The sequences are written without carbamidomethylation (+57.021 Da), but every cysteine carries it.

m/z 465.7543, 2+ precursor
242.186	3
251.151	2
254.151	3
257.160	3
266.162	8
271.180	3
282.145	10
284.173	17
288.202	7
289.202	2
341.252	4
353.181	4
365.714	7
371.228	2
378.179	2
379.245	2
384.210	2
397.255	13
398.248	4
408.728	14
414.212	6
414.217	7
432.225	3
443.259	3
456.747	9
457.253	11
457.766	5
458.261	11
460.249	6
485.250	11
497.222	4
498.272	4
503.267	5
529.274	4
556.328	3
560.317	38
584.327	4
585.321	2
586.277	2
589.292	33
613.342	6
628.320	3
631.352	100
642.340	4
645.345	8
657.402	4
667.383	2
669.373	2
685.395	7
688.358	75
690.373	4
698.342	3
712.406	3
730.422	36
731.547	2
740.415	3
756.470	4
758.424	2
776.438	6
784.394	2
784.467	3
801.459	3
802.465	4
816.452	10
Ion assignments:
284.17	y2
397.26	y3
560.32	y4
631.35	y5
730.42	y6
365.71	y6++
801.46	y7
784.39	b7
266.16	y2-H2O
379.25	y3-H2O
282.15	b3-H2O
353.18	b4-H2O
456.75	parent-H2O++
251.15	int LH
414.21	int YLH
485.25	int AYLH
ID: EAVAYLHK 99%
Modifications: none | Molecular formula: C43H67N11O12 | Precursor error: -3.2 ppm | Matched intensity: 47% | Bonds covered: 7 of 7 | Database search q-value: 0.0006 | Neutral mass: 929.494 Da

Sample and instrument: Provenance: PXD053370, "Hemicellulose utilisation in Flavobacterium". Sample source (organism): Flavobacterium sp. F52. Conditions of this sample: material: whole cells; medium: minimal A medium with glucose. Digestion: trypsin. Instrument = Orbitrap Fusion.